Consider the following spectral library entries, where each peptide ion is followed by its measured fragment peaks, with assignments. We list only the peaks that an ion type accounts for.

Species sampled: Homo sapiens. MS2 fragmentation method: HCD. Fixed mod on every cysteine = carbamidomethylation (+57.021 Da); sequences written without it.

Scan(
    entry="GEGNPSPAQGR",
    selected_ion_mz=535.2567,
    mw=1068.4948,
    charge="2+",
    mz=[102.055, 144.077, 157.097, 159.076, 167.080, 169.062, 172.071, 175.119, 185.092, 187.071, 226.082, 232.140, 244.093, 264.648, 297.156, 308.162, 330.141, 340.124, 341.108, 343.174, 347.686, 353.184, 356.690, 358.135, 360.199, 431.237, 511.264, 525.195, 528.289, 615.321, 694.366, 695.351, 712.373, 883.439],
    int=[4, 3, 10, 17, 2, 2, 5, 4, 11, 25, 2, 5, 7, 12, 3, 2, 2, 4, 3, 2, 1, 1, 10, 4, 4, 5, 5, 2, 51, 17, 5, 5, 100, 8],
    assignment=["Imm-E", "internal GN-CO", "internal PS-CO", "a_2", "internal PS-H2O", "b_2-H2O", "internal GN", "y_1", "internal PS", "b_2", "b_3-H2O", "y_2", "b_3", "y_5 2+", "internal PAQ", "y_6 2+", "a_4", "b_4-H2O", "b_4-NH3", "y_3-NH3", "y_7-H2O 2+", "internal PSPA", "y_7 2+", "b_4", "y_3", "y_4", "y_5-NH3", "b_6-NH3", "y_5", "y_6", "y_7-H2O", "y_7-NH3", "y_7", "y_9"]
)
Conf.: high

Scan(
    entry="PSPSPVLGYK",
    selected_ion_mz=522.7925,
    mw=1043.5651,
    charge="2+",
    mz=[129.102, 130.087, 136.076, 143.118, 147.113, 157.097, 167.082, 169.133, 171.113, 185.092, 197.129, 254.150, 264.134, 282.145, 310.176, 310.213, 338.705, 367.198, 381.214, 430.748, 480.282, 494.298, 579.353, 676.403, 763.436, 860.487, 947.521],
    int=[40, 12, 43, 12, 20, 100, 11, 13, 6, 68, 20, 11, 6, 8, 9, 7, 11, 21, 13, 12, 29, 5, 5, 68, 30, 46, 21],
    assignment=["y_1-H2O", "y_1-NH3", "Imm-Y", "internal LG-CO", "y_1", "a_2", "b_2-H2O", "internal PV-CO", "internal LG", "b_2", "internal PV", "a_3", "b_3-H2O", "b_3", "y_2", "internal PVL", "y_6 2+", "y_3", "internal PSPV", "y_8 2+", "y_4", "internal PSPVL", "y_5", "y_6", "y_7", "y_8", "y_9"]
)
Conf.: high